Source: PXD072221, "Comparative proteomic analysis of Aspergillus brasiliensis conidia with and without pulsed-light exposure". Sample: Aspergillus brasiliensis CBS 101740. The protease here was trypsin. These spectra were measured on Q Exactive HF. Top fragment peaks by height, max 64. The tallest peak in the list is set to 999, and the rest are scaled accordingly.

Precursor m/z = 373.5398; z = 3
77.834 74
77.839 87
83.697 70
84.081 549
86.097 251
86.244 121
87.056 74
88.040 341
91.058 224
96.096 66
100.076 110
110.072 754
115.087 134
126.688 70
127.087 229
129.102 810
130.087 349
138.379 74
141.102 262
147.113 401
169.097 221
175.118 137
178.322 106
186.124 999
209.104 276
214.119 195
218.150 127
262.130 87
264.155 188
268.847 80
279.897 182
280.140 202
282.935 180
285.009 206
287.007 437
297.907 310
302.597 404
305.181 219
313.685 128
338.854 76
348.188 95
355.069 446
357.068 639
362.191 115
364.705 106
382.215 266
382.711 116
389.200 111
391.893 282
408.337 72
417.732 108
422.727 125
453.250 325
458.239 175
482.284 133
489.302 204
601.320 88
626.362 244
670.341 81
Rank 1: NVAAHHAISAK - confident
Modified residues: none
Chemical formula: C48H79N17O14
Calculated mass: 1117.5992 Da
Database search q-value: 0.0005
Source protein: Calnexin (ASPBRDRAFT_27695, A0A1L9USY7)
Residues: 105-115
Order not shown by the fragments: N1-V2, A7-I8
Annotation:
  84.08 Imm-K-NH3
  86.10 Imm-L/I
  87.06 a1
  110.07 Imm-H
  129.10 y1-H2O
  130.09 y1-NH3
  147.11 y1
  186.12 a2
  214.12 b2
  218.15 y2
  280.14 int. AAH
  305.18 y3
  313.69 y6^2
  382.22 y7^2
  417.73 y8^2
  453.25 y9^2
  489.30 y5
  626.36 y6